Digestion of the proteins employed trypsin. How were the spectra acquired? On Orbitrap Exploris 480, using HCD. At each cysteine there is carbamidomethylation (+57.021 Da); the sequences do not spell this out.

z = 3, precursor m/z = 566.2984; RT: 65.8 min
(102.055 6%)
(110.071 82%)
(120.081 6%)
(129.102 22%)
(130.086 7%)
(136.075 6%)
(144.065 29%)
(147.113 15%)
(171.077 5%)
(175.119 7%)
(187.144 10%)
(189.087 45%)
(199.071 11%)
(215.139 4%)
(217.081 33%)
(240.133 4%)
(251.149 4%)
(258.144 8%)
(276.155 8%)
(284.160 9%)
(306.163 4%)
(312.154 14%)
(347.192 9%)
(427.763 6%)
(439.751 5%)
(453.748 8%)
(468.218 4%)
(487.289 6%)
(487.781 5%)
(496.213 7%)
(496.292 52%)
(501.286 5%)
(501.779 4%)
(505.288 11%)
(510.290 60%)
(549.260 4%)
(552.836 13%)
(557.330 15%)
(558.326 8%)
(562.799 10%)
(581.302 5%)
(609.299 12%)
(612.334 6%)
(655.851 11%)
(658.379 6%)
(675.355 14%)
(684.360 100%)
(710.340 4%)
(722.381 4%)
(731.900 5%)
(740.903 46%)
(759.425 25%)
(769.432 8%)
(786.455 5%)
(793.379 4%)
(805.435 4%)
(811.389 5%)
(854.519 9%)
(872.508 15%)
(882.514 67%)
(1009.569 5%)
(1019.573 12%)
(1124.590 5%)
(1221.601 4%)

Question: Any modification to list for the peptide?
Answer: No, nothing to report.

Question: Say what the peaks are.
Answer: y1+ (147.11), y2+ (276.16), y3+ (347.19), y5+ (557.33), y6+ (658.38), y7+ (759.43), y8+ (872.51), y9+ (1009.57), y9++ (505.29), y10+ (1124.59), y10++ (562.80), y11++ (612.33), y12++ (655.85), y13++ (684.36), y14++ (740.90), b2+ (217.08), y1-H2O+ (129.10), y1-NH3+ (130.09), y2-H2O+ (258.14), y13-H2O++ (675.36), y14-H2O++ (731.90), b2-H2O+ (199.07), b3-H2O+ (312.15), a2+ (189.09), internal TI-CO (187.14), internal TI (215.14), internal HI (251.15), imm(E) (102.06), imm(H) (110.07)

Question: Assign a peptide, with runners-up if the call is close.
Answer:
* DTIGSVDHITTPLAEK (confidence 99%)

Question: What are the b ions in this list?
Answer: b2.

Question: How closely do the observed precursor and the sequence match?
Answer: theoretical_mz=566.2966; error=+3.2 ppm.

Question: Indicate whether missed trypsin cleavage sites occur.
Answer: Zero.